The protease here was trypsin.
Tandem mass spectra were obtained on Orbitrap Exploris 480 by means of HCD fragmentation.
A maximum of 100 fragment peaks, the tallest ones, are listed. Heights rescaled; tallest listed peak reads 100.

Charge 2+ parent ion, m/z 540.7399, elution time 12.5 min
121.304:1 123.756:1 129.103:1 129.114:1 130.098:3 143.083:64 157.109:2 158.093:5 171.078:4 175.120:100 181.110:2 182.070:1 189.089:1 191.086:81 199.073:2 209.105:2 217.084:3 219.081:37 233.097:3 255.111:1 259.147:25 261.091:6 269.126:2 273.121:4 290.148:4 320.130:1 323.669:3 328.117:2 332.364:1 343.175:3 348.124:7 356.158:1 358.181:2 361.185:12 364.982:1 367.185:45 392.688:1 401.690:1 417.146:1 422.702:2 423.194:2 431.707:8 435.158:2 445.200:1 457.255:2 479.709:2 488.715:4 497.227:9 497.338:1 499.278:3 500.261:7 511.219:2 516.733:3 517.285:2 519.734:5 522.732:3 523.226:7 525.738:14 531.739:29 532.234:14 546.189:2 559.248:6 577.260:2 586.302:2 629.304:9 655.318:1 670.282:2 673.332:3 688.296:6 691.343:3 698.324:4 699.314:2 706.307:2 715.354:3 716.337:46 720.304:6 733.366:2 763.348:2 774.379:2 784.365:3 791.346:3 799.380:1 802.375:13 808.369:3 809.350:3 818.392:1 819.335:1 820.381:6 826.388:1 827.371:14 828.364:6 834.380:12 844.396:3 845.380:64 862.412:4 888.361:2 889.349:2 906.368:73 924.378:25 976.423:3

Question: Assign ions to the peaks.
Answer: 129.114 -> imm. R, 157.109 -> y1-H2O, 158.093 -> y1-NH3, 175.120 -> y1, 189.089 -> int(ES-CO), 191.086 -> a2, 199.073 -> int(ES-H2O), 217.084 -> int(ES), 219.081 -> b2, 233.097 -> int(ME-CO), 259.147 -> y4(2+), 261.091 -> int(ME), 273.121 -> y2-NH3, 290.148 -> y2, 320.130 -> a3, 323.669 -> y5(2+), 343.175 -> y3-H2O, 348.124 -> b3, 358.181 -> y6-H2O(2+), 361.185 -> y3, 367.185 -> y6(2+), 417.146 -> b4-H2O, 422.702 -> y7-H2O(2+), 423.194 -> y7-NH3(2+), 431.707 -> y7(2+), 435.158 -> b4, 488.715 -> y8-NH3(2+), 497.227 -> y8(2+), 499.278 -> y4-H2O, 500.261 -> y4-NH3, 517.285 -> y4, 531.739 -> prec-H2O(2+), 532.234 -> prec-NH3(2+), 546.189 -> b5-H2O, 629.304 -> y5-NH3, 715.354 -> y6-H2O, 716.337 -> y6-NH3, 720.304 -> b6, 733.366 -> y6, 763.348 -> a7, 791.346 -> b7, 844.396 -> y7-H2O, 845.380 -> y7-NH3, 862.412 -> y7, 888.361 -> b8-H2O, 889.349 -> b8-NH3, 906.368 -> b8, 976.423 -> y8-NH3

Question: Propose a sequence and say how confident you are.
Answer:
  SMESERADR: 0.99

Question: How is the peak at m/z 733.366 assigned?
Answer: At m/z 733.366 the ion is y6, which denotes the last 6 residues (SERADR), charge 1+.

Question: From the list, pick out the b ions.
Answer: b2, b3, b4, b6, b7 and b8.

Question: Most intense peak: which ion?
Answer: For m/z 175.120, the assignment is y1: the last residue (R), charge 1+.

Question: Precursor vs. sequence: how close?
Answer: Taking 540.7406 as the calculated m/z, the error equals -1.2 ppm.